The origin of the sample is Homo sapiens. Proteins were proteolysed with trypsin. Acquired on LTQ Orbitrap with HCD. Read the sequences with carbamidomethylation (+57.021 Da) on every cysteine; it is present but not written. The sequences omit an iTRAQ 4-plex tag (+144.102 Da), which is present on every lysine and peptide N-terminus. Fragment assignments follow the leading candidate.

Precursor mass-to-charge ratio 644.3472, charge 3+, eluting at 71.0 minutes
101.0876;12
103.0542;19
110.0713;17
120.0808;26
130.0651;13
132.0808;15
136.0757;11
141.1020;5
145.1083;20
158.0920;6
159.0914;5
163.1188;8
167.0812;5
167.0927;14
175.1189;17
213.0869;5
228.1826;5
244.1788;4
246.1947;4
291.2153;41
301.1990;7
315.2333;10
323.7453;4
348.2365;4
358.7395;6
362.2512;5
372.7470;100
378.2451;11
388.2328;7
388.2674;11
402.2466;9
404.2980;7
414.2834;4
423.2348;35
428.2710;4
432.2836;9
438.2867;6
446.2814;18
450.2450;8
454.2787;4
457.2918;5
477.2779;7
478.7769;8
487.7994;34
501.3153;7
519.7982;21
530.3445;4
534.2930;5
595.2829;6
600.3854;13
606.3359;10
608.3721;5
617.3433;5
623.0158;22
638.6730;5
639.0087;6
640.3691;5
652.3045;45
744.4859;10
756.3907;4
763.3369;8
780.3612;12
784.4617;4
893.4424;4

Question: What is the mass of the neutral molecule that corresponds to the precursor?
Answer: The expression (m/z − 1.00728) × 3 evaluates to 1930.020 Da.

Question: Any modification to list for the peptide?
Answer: Yes, record oxidation on M6.

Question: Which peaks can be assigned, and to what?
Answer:
| m/z | ion |
|---|---|
| 175.1189 | y1 +R |
| 423.2348 | y3 +FT |
| 595.2829 | y5 +GD |
| 652.3045 | y6 +G |
| 780.3612 | y7 +Q |
| 893.4424 | y8 +I |
| 244.1788 | b1 +V |
| 315.2333 | b3 2+ +IK |
| 744.4859 | b4 +D |
| 372.7470 | b4 2+ |
| 446.2814 | b5 2+ +F |
| 519.7982 | b6 2+ +M(ox) |
| 640.3691 | b8 2+ +IQ |
| 158.0920 | y1-NH3 |
| 763.3369 | y7-NH3 |
| 623.0158 | prec-CH4SO 3+ |
| 638.6730 | prec-NH3 3+ |
| 388.2328 | int. KD |
| 501.3153 | int. IKD |
| 120.0808 | immonium F |
| 145.1083 | tag ion |
| 639.0087 | prec-NH3 3+ M+1 |

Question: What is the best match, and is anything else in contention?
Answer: VIKDFM(ox)IQGGDFTR
Confidence in the match: secure

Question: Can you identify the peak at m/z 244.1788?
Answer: At m/z 244.1788 the ion is b1, which denotes the first residue (V), charge 1+.

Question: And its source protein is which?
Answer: Peptidyl-prolyl cis-trans isomerase B (PPIB, P23284), residues 96 to 109.